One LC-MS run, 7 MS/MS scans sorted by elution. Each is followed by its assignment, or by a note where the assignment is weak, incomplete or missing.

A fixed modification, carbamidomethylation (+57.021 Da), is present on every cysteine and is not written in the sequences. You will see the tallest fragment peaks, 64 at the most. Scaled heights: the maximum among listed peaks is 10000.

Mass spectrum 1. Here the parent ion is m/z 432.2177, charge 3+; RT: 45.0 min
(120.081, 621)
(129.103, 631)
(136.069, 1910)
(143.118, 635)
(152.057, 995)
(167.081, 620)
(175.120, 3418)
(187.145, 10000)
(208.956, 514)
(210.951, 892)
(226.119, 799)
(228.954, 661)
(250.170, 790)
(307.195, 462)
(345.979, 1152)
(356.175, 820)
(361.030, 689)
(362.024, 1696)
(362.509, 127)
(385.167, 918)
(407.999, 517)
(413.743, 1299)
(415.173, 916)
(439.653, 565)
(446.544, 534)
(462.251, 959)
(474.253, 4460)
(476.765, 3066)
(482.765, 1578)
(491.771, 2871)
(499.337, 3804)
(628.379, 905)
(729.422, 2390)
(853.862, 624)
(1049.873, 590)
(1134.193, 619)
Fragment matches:
m/z 187.145: a2
m/z 499.337: y4
m/z 175.120: y1
m/z 491.771: y9-H3PO4++
m/z 729.422: y6
m/z 413.743: y7++
m/z 628.379: y5
m/z 250.170: y4++
Likeliest peptide: TLSS[Phospho]PTEPVKR
Conf.: 0.65
Also possible: TLS[Phospho]SPTEPVKR - 0.30
Protein: Proteasome subunit beta type-10 (PSMB10, P40306)

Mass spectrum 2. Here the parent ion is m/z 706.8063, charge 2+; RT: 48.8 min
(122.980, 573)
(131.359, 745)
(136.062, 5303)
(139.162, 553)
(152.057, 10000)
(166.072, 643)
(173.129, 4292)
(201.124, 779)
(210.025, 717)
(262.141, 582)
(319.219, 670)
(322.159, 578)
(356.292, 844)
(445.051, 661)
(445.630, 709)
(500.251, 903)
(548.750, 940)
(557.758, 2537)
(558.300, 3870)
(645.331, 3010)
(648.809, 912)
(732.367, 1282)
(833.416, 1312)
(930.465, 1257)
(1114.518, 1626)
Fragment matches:
m/z 173.129: a2
m/z 558.300: y6
m/z 645.331: y7
m/z 557.758: y12-H3PO4++
m/z 1114.518: y12-H3PO4
m/z 833.416: y9
m/z 732.367: y8
m/z 930.465: y10
m/z 500.251: y11-H3PO4++
m/z 201.124: b2
Likeliest peptide: SLDS[Phospho]PTSSPGAGTR
Conf.: 0.99
Protein: GEM-interacting protein (GMIP, Q9P107)

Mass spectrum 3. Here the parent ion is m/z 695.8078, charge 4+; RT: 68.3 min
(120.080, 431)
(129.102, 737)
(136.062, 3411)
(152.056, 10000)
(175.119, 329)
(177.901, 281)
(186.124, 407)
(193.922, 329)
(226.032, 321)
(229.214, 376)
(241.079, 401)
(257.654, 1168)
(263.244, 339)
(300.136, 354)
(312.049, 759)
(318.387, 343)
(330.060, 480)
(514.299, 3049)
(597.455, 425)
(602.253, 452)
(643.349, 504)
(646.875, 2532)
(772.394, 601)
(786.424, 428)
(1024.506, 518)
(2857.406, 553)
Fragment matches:
m/z 514.299: y4
m/z 257.654: y4++
m/z 772.394: y6
m/z 643.349: y5
m/z 300.136: b3-H3PO4
m/z 175.119: y1
Likeliest peptide: VS[Phospho]MGKPDPLRDSGTDDQEEEPLER
Conf.: 0.30
Also possible: VSMGKPDPLRDS[Phospho]GTDDQEEEPLER - 0.20; VSMGKPDPLRDSGT[Phospho]DDQEEEPLER - 0.10

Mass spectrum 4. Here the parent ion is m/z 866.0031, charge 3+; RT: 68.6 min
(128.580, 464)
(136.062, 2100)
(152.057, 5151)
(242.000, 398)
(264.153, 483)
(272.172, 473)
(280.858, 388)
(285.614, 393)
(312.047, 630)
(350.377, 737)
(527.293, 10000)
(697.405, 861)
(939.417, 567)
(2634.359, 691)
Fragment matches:
m/z 527.293: y5
m/z 697.405: y7
m/z 264.153: y5++
m/z 272.172: y2
Likeliest peptide: KSNCLGTDEDSQDS[Phospho]S[Phospho]DGIPSAPR
Conf.: 0.10
Also possible: KSNCLGTDEDS[Phospho]QDS[Phospho]SDGIPSAPR - 0.10; KS[Phospho]NCLGTDEDSQDS[Phospho]SDGIPSAPR - 0.05; KS[Phospho]NCLGTDEDS[Phospho]QDSSDGIPSAPR - 0.05

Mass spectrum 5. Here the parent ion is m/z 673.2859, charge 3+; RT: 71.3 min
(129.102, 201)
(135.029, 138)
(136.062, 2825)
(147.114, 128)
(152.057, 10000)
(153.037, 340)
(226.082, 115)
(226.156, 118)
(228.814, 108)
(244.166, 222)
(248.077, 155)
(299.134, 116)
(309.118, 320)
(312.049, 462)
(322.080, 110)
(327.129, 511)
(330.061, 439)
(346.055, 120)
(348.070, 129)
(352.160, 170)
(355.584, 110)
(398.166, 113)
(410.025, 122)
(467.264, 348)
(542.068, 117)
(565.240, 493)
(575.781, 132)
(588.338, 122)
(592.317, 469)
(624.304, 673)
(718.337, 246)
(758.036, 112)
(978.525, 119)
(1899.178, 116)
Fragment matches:
m/z 327.129: b3
m/z 565.240: y5
m/z 467.264: y5-H3PO4
m/z 309.118: b3-H2O
m/z 718.337: y14-H3PO4++
m/z 244.166: y2
m/z 129.102: y1-H2O
m/z 147.114: y1
m/z 226.156: y2-H2O
m/z 299.134: a3
m/z 226.082: b2
m/z 398.166: b4
Likeliest peptide: [Gln->pyro-Glu]-QNTASPGS[Phospho]PVNSHLPGS[Phospho]PK
Conf.: 0.60
Also possible: [Gln->pyro-Glu]-QNTASPGSPVNS[Phospho]HLPGS[Phospho]PK - 0.20; [Gln->pyro-Glu]-QNTAS[Phospho]PGSPVNSHLPGS[Phospho]PK - 0.05
Protein: PH and SEC7 domain-containing protein 4 (PSD4, Q8NDX1)

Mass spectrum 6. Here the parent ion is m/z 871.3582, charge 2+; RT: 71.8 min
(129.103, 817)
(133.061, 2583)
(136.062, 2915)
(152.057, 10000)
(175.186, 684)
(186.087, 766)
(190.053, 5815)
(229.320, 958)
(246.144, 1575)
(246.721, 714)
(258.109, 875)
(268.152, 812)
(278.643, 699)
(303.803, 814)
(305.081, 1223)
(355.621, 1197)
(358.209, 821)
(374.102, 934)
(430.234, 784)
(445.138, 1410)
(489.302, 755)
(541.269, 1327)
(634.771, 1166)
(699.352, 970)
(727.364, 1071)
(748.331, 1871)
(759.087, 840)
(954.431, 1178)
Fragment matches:
m/z 190.053: b1
m/z 445.138: b4-H2O
m/z 541.269: y5-H3PO4
m/z 305.081: b2
m/z 374.102: b3-H2O
m/z 358.209: y3
m/z 129.103: y1-H2O
Likeliest peptide: [Acetyl]-M[Oxidation]DSAGQDINLNS[Phospho]PNK
Conf.: 0.80
Also possible: [Acetyl]-M[Oxidation]DS[Phospho]AGQDINLNSPNK - 0.05
Protein: Tumor protein D54 (TPD52L2, O43399)

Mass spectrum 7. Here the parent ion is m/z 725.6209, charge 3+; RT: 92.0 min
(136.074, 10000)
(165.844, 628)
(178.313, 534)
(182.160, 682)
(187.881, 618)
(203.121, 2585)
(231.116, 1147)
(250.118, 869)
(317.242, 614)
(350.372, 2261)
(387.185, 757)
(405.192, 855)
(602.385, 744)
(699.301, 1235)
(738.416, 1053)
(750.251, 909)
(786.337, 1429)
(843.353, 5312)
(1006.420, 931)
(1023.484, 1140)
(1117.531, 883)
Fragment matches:
m/z 136.074: imm(Y)
m/z 843.353: y7
m/z 203.121: a2
m/z 786.337: y6
m/z 699.301: y5
m/z 231.116: b2
m/z 1006.420: y8
m/z 750.251: b7-H2O
m/z 405.192: y3
m/z 387.185: y3-H2O
Likeliest peptide: MVGS[Phospho]PDTVGMNYGSYMEEK
Conf.: 0.85
Also possible: MVGSPDT[Phospho]VGMNYGSYMEEK - 0.05
Protein: Transcriptional regulator ERG (ERG, P11308)

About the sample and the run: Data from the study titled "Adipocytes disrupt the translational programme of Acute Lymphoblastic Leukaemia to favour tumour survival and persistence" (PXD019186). The sample under study is from Homo sapiens. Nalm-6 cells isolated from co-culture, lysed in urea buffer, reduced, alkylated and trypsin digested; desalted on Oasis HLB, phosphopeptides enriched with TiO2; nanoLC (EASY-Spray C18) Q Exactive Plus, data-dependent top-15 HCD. The protein sample was treated with trypsin for digestion.